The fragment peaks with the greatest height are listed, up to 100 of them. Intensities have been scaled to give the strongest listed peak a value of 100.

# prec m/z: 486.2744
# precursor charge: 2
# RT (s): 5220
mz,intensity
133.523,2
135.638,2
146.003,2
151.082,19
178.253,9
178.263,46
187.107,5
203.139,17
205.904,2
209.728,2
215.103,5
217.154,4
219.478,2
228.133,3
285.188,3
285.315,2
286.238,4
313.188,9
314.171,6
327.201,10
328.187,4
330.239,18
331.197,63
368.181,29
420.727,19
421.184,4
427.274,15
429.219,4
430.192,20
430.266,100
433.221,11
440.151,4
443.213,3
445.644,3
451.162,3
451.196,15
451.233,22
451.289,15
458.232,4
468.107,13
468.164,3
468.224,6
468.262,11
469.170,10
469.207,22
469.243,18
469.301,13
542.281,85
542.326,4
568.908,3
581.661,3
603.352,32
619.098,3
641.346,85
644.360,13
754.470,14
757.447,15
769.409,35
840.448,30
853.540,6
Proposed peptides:
1. DVIDVVQAL, very strong
Modified residues: none
Chemical formula: C43H74N10O15
Mass error: +0.8 ppm
Protein: Dynein axonemal assembly factor 9 (DNAAF9, Q5TEA3)
Species: Homo sapiens
Order not shown by the fragments: D1-V2
Fragment ions:
- y4, 430.266
- b5, 542.281
- b6, 641.346
- y3, 331.197
- b7, 769.409
- b8, 840.448
- y2, 203.139
- y7, 757.447
- y6, 644.360
- int VVQ, 327.201
- y3-H2O, 313.188
- y3-NH3, 314.171
- b2, 215.103
- a2, 187.107
- b3, 328.187
- b4, 443.213
- int VQ, 228.133

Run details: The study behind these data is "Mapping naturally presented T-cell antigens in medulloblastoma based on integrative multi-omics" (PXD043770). Source organism: Homo sapiens. Conditions of this sample: material: brain tumor tissue; clinical group: medulloblastoma; extract: HLA class I immunoprecipitation (W6/32). No protease digestion was performed before the peptides were measured. How were the spectra acquired? On Orbitrap Fusion Lumos, using CID.